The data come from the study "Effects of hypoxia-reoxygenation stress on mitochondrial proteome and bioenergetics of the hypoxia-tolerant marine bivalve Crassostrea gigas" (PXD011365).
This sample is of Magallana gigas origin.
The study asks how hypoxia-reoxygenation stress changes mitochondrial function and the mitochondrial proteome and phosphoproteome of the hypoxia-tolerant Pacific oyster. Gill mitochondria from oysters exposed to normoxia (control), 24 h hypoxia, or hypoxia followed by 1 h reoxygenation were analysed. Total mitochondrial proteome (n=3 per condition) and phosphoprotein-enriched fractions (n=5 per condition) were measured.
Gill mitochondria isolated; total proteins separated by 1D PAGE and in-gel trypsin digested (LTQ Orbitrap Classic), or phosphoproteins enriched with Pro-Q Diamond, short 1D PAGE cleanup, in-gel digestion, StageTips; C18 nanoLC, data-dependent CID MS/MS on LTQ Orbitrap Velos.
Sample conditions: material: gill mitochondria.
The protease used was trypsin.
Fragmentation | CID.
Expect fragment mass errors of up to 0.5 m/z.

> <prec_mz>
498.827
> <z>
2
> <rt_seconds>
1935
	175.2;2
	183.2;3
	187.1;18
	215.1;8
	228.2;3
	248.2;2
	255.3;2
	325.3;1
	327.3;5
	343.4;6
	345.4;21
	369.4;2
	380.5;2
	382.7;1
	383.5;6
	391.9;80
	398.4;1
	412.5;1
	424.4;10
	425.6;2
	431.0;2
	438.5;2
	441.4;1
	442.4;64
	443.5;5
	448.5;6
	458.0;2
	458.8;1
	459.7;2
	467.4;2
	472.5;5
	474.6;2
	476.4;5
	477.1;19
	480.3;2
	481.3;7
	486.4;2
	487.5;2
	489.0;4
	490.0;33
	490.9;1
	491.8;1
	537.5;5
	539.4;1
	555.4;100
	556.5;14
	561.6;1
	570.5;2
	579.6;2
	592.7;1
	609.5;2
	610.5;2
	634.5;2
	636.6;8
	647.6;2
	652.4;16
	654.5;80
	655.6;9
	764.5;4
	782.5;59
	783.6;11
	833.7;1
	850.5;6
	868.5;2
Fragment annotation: 187.1 is a2 | 215.1 is b2 | 327.3 is y3-H2O | 343.4 is b3 | 345.4 is y3 | 391.9 is y7++ | 424.4 is b4-H2O | 442.4 is b4 | 443.5 is b4 isotope | 448.5 is y8++ | 490.0 is p-H2O++ | 537.5 is y5-H2O | 555.4 is y5 | 556.5 is y5 isotope | 636.6 is y6-H2O | 652.4 is b6 | 654.5 is y6 | 655.6 is y6 isotope | 764.5 is y7-H2O | 782.5 is y7 | 783.6 is y7 isotope | 850.5 is b8
Sequence: TLKVPLPTK [99%]
PTMs: none
Elemental formula: C47H85N11O12
Calculated mass: 995.6379 Da
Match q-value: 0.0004
Order not fixed by the main ion series: P5-L6, P7-T8